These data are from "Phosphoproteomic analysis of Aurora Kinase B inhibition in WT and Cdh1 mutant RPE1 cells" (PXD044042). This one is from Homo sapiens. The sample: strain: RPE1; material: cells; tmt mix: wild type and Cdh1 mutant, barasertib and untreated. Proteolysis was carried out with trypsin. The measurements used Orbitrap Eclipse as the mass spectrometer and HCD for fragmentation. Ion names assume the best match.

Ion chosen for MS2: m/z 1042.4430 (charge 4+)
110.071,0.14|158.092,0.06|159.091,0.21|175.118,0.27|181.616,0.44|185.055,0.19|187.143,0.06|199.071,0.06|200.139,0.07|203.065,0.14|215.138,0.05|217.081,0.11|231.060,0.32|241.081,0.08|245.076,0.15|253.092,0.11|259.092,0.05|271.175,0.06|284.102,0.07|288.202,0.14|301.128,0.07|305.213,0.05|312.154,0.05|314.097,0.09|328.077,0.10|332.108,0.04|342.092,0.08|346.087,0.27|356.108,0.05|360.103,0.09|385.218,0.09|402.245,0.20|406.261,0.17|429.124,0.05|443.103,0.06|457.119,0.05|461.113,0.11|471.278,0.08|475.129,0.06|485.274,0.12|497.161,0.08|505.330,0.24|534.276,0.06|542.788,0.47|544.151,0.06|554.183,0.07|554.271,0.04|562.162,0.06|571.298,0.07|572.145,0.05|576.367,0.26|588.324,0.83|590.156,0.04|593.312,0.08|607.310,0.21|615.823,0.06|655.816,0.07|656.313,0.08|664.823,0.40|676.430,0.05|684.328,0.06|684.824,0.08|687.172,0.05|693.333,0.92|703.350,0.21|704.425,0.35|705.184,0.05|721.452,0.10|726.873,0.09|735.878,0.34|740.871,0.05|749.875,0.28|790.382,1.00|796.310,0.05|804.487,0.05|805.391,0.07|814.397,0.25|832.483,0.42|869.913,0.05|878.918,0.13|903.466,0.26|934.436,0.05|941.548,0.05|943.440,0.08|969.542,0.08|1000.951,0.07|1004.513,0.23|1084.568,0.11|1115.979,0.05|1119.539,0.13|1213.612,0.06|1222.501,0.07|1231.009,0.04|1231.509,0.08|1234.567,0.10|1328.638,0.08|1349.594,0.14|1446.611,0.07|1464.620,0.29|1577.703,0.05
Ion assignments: y(1) +R 175.118; y(2) +L 288.202; y(3) +N 402.245; y(4) +W 588.324; y(5) +D 703.350; y(6) +S 790.382; y(7) +I 903.466; y(8) +T 1004.513; y(9) +D 1119.539; y(10) +D 1234.567; y(11) +D 1349.594; y(12) +D 1464.620; y(13) +I 1577.703; b(1) +(tmtpro)-T 406.261; b(2) +V 505.330; b(3) +A 576.367; b(4) +Q 704.425; b(5) +Q 832.483; b(6) +H 969.542; b(6)(2+) 485.274; b(7) +D 1084.568; b(7)(2+) 542.788; b(8) +E 1213.612; b(8)(2+) 607.310; b(9) +D 1328.638; b(9)(2+) 664.823; b(10)(2+) +G 693.333; b(11)(2+) +I 749.875; b(12)(2+) +E 814.397; b(13)(2+) +E 878.918; b(14)(2+) +E 943.440; b(15)(2+) +D 1000.951; b(17)(2+) +DD 1115.979; b(19)(2+) +DD 1231.009; y(1)-17 158.092; y(2)-17 271.175; y(3)-17 385.218; y(4)-17 571.298; y(12)-18 1446.611; b(7)-17(2+) 534.276; b(9)-18(2+) 655.816; b(9)-17(2+) 656.313; b(10)-18(2+) 684.328; b(10)-17(2+) 684.824; b(11)-18(2+) 740.871; b(12)-18(2+) 805.391; b(13)-18(2+) 869.913; b(14)-18(2+) 934.436; b(19)-17(2+) 1222.501; a(4) 676.430; a(5) 804.487; a(6) 941.548; internal SD-18 185.055; internal TI-28 187.143; internal DT-18 199.071; internal SD 203.065; internal TI 215.138; internal DT 217.081; internal DD 231.060; internal EE-18 241.081; internal DE 245.076; internal HD 253.092; internal EE 259.092; internal WN 301.128; internal DDT-18 314.097; internal DDT 332.108; internal DED-18 342.092; internal DDD 346.087; internal DED 360.103; internal DDDD 461.113; internal EDDD 475.129; internal HDED 497.161; Imm-H 110.071; Imm-W 159.091; whole tag 305.213; b(19)(2+) M+1 1231.509
Proposed peptide: (tmtpro)-TVAQQHDEDGIEEEDDDDDEIDDDDTISDWNLR, probability 99%
Modifications: a TMTpro tag on the N-terminus
Chemical formula: C163[13C]7H253N43[15N]2O77
Calculated monoisotopic mass: 4165.7440 Da
Mass error: -0.3 ppm
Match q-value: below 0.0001
Source protein: Transportin-1 (TNPO1, Q92973)
Location: 352-384
Taxon: Homo sapiens
Measured neutral mass: 4165.743 Da
Stretches of unproven order: none